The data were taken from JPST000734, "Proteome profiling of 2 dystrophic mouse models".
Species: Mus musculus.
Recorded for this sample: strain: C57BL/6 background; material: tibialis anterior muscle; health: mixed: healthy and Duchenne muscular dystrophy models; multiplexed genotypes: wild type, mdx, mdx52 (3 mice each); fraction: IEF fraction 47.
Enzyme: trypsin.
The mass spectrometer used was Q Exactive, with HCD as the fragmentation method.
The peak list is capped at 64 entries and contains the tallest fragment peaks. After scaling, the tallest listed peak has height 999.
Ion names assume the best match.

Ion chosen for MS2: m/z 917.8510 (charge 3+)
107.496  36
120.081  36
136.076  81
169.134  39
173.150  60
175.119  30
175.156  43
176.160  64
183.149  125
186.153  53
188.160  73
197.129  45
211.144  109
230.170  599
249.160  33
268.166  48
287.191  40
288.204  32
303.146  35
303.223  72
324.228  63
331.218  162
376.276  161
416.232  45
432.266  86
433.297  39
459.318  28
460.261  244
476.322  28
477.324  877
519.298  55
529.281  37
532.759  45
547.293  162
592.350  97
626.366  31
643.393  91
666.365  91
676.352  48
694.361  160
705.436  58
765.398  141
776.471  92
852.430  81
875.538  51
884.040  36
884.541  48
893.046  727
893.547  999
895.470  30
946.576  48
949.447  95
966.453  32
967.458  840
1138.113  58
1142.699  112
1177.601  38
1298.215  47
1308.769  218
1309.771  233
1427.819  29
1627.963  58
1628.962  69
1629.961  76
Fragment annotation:
m/z 120.081: F immonium
m/z 136.076: Y immonium
m/z 169.134: internal PV-CO
m/z 183.149: internal PI-CO
m/z 197.129: internal PV
m/z 211.144: internal PI
m/z 230.170: intact tag
m/z 268.166: internal PVA
m/z 303.223: a1
m/z 324.228: internal PIL
m/z 331.218: b1
m/z 376.276: y1
m/z 432.266: a2
m/z 459.318: y2-H2O
m/z 460.261: b2
m/z 477.324: y2
m/z 519.298: a3
m/z 529.281: b3-H2O
m/z 547.293: b3
m/z 592.350: y3
m/z 643.393: internal PILYR
m/z 666.365: a4
m/z 676.352: b4-H2O
m/z 694.361: b4
m/z 705.436: y4
m/z 765.398: b5
m/z 776.471: y5
m/z 852.430: b6
m/z 875.538: y6
m/z 884.040: y14-H2O^2
m/z 884.541: y14-NH3^2
m/z 893.046: y14^2
m/z 893.547: y14^2 isotope
m/z 946.576: y7
m/z 949.447: b7-H2O
m/z 967.458: b7
m/z 1138.113: b19^2
m/z 1142.699: y9
m/z 1177.601: b9
Sequence: [+229.1629]-TESFASDPILYRPVAVALDTK[+229.1629] - 0.99
Modifications: a TMT 6/10/11-plex tag on the N-terminus and a TMT 6/10/11-plex tag on K21; Theoretical neutral mass: 2750.5260 Da; Error: +1.9 ppm; Intensity explained: 82%; Backbone bonds with an ion: 16 of 20; Protein: Pyruvate kinase PKM (Pkm, P52480); Organism: Mus musculus; Observed mass: 2750.531 Da